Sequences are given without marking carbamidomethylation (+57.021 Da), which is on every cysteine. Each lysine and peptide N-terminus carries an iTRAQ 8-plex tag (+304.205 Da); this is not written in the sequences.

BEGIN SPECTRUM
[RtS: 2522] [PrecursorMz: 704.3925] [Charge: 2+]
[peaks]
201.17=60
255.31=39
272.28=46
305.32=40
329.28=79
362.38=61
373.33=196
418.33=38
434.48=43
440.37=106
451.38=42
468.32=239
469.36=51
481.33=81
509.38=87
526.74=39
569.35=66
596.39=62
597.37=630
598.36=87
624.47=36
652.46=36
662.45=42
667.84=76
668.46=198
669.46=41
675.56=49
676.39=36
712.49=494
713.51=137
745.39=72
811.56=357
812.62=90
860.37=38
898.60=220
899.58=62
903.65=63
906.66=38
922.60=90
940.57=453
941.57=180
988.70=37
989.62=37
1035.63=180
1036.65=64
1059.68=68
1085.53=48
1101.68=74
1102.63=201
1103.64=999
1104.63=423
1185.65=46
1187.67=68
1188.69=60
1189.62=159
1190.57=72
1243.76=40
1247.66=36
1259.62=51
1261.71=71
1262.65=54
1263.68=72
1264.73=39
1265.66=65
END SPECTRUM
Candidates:
#1 YEVPLETPR [firm, 99%]
Mass error: -0.6 ppm | Cleavages seen: 6 of 8
Fragment ions:
  272.28 y2
  373.33 y3
  440.37 a1
  468.32 b1
  469.36 b1 iso1
  569.35 a2
  597.37 b2
  668.46 a3
  712.49 y6
  713.51 y6 iso1
  811.56 y7
  812.62 y7 iso1
  906.66 b5
  922.60 y8-H2O
  940.57 y8
  941.57 y8 iso1
  1035.63 b6
  1036.65 b6 iso1

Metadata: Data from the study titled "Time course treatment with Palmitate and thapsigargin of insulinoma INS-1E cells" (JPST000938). Species sampled: Rattus rattus. Sample details: material: INS-1E insulinoma cells; strain: INS-1E. The digestion used trypsin. Instrument and fragmentation method: LTQ Orbitrap Velos, CID. Low-resolution MS/MS; allow 0.5 m/z on fragment masses.